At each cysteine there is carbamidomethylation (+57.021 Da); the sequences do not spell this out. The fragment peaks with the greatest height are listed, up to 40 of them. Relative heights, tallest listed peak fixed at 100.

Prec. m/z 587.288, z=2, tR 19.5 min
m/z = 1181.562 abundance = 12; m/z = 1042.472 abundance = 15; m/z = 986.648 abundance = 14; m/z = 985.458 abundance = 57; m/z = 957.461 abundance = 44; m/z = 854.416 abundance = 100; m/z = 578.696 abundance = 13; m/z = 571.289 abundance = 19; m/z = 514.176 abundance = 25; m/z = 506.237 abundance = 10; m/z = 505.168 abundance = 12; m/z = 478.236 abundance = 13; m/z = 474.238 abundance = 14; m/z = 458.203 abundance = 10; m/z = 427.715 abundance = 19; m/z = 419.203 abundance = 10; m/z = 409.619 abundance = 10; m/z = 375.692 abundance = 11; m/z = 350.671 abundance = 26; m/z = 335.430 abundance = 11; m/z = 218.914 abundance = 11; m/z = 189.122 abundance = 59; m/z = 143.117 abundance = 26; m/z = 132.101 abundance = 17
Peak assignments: 132.10 [y1 +L] | 189.12 [y2 +G] | 474.24 [y5 +PGM] | 571.29 [y6 +P] | 419.20 [b3 +DFR] | 506.24 [b4 +S] | 350.67 [b6++ +PP] | 854.42 [b8 +PG] | 427.72 [b8++] | 985.46 [b9 +M] | 1042.47 [b10 +G] | 478.24 [a4] | 957.46 [a9]
Candidate: DFRSPPPGMGL (0.99)
Calculated mass: 1172.5648 Da
Share of listed intensity explained: 72%
Protein match: Splicing factor, proline- and glutamine-rich (Sfpq, Q8VIJ6)
Protein positions: 30-40
Protein's organism: Mus musculus

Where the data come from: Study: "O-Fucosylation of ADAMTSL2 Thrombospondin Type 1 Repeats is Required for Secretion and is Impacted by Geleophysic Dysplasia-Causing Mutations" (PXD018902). Sample: Mus musculus. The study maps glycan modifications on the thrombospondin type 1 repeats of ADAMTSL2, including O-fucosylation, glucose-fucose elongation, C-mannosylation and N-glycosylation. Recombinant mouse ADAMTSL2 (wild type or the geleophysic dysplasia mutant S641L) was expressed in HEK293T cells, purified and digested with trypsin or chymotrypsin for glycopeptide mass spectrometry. Conditions of this sample: strain: HEK293T (expression host); material: purified recombinant ADAMTSL2-Myc-6xHis protein. The peptides result from digestion with chymotrypsin. MS/MS on Q Exactive, fragmentation by HCD.